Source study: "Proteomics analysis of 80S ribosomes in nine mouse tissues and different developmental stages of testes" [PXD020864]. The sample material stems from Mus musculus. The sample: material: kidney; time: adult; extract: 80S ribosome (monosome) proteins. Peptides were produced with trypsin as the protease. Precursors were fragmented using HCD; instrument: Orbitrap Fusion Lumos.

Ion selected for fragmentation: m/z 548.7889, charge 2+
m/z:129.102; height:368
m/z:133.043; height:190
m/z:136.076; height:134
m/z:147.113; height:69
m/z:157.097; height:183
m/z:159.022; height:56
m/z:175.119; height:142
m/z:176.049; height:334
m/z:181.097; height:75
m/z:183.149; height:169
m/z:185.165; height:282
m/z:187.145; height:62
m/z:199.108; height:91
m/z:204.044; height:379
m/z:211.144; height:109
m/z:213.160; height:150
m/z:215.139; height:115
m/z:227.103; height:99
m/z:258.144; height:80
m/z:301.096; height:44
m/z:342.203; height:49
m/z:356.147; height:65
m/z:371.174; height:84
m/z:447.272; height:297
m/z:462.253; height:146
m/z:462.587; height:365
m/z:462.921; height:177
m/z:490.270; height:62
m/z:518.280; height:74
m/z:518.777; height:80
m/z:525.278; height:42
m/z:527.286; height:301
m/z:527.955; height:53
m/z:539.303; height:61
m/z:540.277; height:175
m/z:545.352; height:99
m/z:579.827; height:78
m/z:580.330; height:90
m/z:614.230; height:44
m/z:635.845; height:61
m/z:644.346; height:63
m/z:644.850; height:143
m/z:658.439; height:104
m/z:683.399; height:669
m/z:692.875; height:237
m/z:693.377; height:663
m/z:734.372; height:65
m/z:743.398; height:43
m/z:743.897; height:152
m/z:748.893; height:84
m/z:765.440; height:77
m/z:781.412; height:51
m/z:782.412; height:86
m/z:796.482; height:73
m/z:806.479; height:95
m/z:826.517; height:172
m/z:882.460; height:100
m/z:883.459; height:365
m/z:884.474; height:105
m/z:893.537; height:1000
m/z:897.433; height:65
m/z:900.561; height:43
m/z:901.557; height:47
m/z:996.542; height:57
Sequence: (+43.01)-C(+57.02)PLPRPWK [0.90]
Precursor mass error: -1.4 ppm
Bond coverage: 4 of 7
Protein's organism: Mus musculus
Measured neutral mass: 1095.563 Da
Order not shown by the fragments: P4-W7
Fragment assignments: y1-H2O 129.102, immonium C(cam) 133.043, y1 147.113, a1 176.049, b1 204.044, b2 301.096, y5++ 342.203, y7++ 447.272, p-NH3++ 540.277, y5 683.399, y6 796.482, y7 893.537